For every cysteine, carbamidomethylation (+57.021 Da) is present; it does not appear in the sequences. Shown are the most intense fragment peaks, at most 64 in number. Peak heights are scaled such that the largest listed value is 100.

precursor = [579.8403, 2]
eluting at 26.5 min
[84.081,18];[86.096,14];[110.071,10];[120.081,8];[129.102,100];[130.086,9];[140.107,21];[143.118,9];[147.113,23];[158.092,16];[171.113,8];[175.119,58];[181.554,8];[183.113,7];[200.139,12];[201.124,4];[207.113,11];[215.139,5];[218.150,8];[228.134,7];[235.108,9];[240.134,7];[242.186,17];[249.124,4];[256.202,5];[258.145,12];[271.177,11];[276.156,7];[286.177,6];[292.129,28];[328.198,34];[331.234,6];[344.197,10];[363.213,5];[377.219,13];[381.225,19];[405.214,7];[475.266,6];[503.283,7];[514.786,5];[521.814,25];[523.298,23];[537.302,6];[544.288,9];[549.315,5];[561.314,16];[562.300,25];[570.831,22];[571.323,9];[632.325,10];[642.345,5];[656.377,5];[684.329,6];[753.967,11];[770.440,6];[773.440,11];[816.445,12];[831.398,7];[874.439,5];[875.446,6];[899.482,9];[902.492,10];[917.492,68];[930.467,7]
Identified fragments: 147.113 (y(1) +K) | 276.156 (y(2) +E) | 503.283 (y(4) +NL) | 632.325 (y(5) +E) | 816.445 (y(6) +K[+56.0262]) | 917.492 (y(7) +T) | 523.298 (y(8)(2+) +K) | 242.186 (b(2) +LK) | 770.440 (b(6)) | 129.102 (y(1)-H2O) | 130.086 (y(1)-NH3) | 258.145 (y(2)-H2O) | 899.482 (y(7)-H2O) | 514.786 (y(8)-NH3(2+)) | 570.831 (prec-H2O(2+)) | 571.323 (prec-NH3(2+)) | 84.081 (imm. K-NH3) | 86.096 (imm. L/I)
Match: LKTK[+56.0262]ENLEK [good]
Formula: C51H91N13O17 | Mass error: +0.4 ppm | Explained intensity: 42%

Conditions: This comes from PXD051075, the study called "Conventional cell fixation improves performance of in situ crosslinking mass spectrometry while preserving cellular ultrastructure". Species listed for the study: Escherichia coli and Homo sapiens. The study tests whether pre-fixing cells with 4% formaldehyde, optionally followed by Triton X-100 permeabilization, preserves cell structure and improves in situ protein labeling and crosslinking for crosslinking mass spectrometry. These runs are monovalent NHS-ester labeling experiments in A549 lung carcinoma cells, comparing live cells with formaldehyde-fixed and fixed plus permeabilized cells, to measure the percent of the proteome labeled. Conditions of this sample: strain: A549; material: cells; treatment: 4% formaldehyde fixation; dose: 1 mM labeling reagent; time: 30 min labeling; medium: Ham's F-12K with 10% FBS. Digestion enzyme: trypsin. These are HCD spectra acquired on Orbitrap Eclipse.